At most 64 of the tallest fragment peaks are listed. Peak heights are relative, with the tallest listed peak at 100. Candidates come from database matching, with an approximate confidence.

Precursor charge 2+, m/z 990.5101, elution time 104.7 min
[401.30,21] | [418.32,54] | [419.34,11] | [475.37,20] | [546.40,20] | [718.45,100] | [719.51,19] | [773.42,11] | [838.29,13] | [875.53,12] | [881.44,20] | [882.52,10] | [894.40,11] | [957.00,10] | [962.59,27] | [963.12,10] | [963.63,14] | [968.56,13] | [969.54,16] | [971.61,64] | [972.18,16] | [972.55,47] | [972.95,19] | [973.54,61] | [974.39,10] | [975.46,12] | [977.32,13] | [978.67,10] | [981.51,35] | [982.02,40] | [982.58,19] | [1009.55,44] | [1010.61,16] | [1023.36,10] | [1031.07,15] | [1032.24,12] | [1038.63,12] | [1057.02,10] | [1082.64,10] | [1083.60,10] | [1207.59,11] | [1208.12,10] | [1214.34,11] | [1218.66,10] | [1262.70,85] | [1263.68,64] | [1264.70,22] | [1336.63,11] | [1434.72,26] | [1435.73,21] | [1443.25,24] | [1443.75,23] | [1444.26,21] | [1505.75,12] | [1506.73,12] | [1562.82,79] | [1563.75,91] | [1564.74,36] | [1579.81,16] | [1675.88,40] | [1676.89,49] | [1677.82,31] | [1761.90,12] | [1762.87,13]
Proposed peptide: [iTRAQ8plex]-IGAGDYQPTEQDILR
Confidence in the match: very strong, 99%
Modified residues: an iTRAQ 8-plex tag on the N-terminus; Elemental formula: C79[13C]7H138N23[15N]O29; Theoretical neutral mass: 1979.0267 Da; Precursor error: -10.6 ppm; Share of listed intensity explained: 60%; Bond coverage: 9 of 14; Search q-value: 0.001; From protein: Guanine nucleotide-binding protein G(o) subunit alpha (Gnao1, P18872); Residues: 163-177; Organism: Mus musculus; Stretches of unproven order: G4-D5, P8-T9, Q11-D12, I13-R15
Identified fragments: 401.30: y3 +ILR, 773.42: y6 +EQD, 971.61: y8 +PT, 1262.70: y10 +YQ, 1434.72: y12 +GD, 1505.75: y13 +A, 1562.82: y14 +G, 418.32: b1 +[iTRAQ8plex]-I, 475.37: b2 +G, 546.40: b3 +A, 718.45: b5 +GD, 881.44: b6 +Y, 1009.55: b7 +Q, 1207.59: b9 +PT, 1336.63: b10 +E, 1579.81: b12 +QD, 1082.64: y9-NH3, 1675.88: b13-NH3, 982.02: prec-H2O++, 419.34: b1 13C, 719.51: b5 13C, 882.52: b6 13C, 1010.61: b7 13C, 1263.68: y10 13C, 1435.73: y12 13C, 1506.73: y13 13C, 1563.75: y14 13C, 1676.89: b13-NH3 13C

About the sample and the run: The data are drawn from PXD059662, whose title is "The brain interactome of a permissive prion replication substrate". The sample was prepared from Mus musculus. The sample: material: brain; treatment: in vivo formaldehyde crosslinking (transcardiac perfusion); extract: anti-PrP immunoprecipitation eluate (HuM-D18 Fab), tryptic peptides. Digest: trypsin. Fragmentation was carried out by CID, with Orbitrap Fusion as the instrument. Fragment tolerance: 0.5 m/z.